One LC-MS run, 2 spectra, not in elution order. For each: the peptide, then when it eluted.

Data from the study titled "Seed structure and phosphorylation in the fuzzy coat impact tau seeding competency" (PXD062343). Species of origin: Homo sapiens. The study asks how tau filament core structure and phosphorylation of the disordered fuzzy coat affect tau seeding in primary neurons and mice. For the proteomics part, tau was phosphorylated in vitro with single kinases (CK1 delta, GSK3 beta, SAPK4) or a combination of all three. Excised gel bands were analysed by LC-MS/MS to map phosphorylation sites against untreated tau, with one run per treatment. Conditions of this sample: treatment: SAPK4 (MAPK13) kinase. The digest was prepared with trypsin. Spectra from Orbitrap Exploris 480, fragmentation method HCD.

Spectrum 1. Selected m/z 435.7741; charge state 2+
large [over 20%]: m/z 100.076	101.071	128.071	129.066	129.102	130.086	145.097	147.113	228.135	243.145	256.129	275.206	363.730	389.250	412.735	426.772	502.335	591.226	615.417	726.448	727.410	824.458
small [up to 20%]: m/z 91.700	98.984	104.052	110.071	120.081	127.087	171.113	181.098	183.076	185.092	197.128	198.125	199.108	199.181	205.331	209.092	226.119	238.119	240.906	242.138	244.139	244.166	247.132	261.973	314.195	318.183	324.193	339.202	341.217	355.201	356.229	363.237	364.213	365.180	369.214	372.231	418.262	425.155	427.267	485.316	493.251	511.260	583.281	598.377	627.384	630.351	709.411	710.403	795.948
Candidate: (+27.99)-VQIINKK - high, 90%
Fragment assignments: 256.13 b2 | 502.34 y4 | 615.42 y5 | 129.10 y1-H2O | 100.08 a1 | 101.07 Q immonium | 389.25 y3 | 363.73 y6-NH3++ | 228.14 a2 | 243.15 int(NK) | 128.07 b1 | 147.11 y1 | 726.45 y6-NH3 | 275.21 y2 | 130.09 y1-NH3 | 426.77 precursor-H2O++ | 238.12 b2-H2O | 369.21 b3 | 341.22 a3 | 356.23 int(INK)
Elution time: 19.3 minutes

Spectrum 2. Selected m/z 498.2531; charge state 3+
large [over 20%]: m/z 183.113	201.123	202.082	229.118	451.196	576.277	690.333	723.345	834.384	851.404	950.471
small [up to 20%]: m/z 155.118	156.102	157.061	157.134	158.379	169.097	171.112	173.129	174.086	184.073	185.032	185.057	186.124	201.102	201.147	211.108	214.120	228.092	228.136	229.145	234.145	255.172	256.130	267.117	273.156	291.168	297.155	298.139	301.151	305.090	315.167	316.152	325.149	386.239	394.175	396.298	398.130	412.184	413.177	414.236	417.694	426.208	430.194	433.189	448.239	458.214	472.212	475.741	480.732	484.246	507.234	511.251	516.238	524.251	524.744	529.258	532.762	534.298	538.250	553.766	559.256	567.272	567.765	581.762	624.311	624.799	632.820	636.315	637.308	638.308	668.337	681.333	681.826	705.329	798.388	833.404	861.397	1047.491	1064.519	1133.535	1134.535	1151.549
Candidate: LDLSNVQSK(+57.02)C(+57.02)GSK - high, 90%
Fragment assignments: 201.12 a2 | 229.12 b2 | 851.40 y7 | 723.35 y6 | 202.08 int(SN) | 576.28 y10++ | 834.38 y7-NH3 | 950.47 y8 | 451.20 y4 | 690.33 y12++ | 632.82 y11++ | 475.74 y8++ | 186.12 int(NV-CO) | 636.32 y5 | 532.76 y9++ | 1151.55 y10 | 291.17 y3 | 315.17 int(LSN) | 417.69 y7-NH3++ | 1064.52 y9 | 301.15 int(SNV) | 705.33 y6-H2O | 316.15 int(DLS) | 567.77 y10-NH3++ | 273.16 y3-H2O | 681.83 y12-NH3++ | 567.27 y10-H2O++ | 228.14 int(VQ) | 297.16 int(LSN-H2O) | 426.21 y7++ | 298.14 int(DLS-H2O) | 430.19 int(DLSN) | 524.25 y9-NH3++ | 414.24 int(LSNV) | 624.31 y11-NH3++ | 1047.49 y9-NH3 | 214.12 int(NV) | 234.15 y2 | 184.07 int(SN-H2O) | 211.11 b2-H2O | 433.19 y4-H2O | 174.09 int(SN-CO) | 1133.54 y10-H2O | 305.09 int(C(+57.02)GS) | 681.33 y12-H2O++
Elution time: 17.1 minutes